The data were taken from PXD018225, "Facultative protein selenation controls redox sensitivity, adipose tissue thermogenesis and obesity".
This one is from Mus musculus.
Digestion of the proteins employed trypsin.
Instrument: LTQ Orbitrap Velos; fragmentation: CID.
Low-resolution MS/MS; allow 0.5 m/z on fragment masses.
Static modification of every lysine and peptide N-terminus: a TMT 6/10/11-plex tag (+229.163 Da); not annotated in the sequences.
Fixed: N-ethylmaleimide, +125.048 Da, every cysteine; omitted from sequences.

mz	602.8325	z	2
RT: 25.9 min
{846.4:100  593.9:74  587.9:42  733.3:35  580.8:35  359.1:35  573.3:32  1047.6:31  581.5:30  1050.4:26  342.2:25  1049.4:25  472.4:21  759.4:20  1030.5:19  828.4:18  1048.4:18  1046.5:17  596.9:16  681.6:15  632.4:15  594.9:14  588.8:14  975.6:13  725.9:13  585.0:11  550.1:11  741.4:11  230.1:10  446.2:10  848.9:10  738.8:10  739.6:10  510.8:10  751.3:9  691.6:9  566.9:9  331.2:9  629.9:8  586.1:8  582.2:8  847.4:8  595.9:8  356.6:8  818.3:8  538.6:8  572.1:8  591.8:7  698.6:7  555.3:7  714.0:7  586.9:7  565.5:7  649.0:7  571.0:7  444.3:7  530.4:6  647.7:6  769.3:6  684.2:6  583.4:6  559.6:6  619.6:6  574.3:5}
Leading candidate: EITWSPSR (0.99)
PTMs: only the fixed ones
Share of listed intensity explained: 43%
Bonds covered: 5 of 7
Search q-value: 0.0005
Protein match: HECT domain E3 ubiquitin protein ligase 4 (Hectd4, E9Q2E4)
Position in protein: 2362-2369
Organism: Mus musculus
Neutral mass: 1203.650 Da
Order taken from the database: S5-S7
Ion assignments: a1 331.2, y3 or b1 359.1, a2 444.3, y4 446.2, b2 472.4, b3-H2O 555.3, b3 573.3, b3 iso1 574.3, p-H2O++ 593.9, y5 632.4, y6 733.3, b4-H2O 741.4, b4 759.4, a5 818.3, b5-H2O or y7-H2O 828.4, y7 846.4, y7 iso1 847.4, b7 1030.5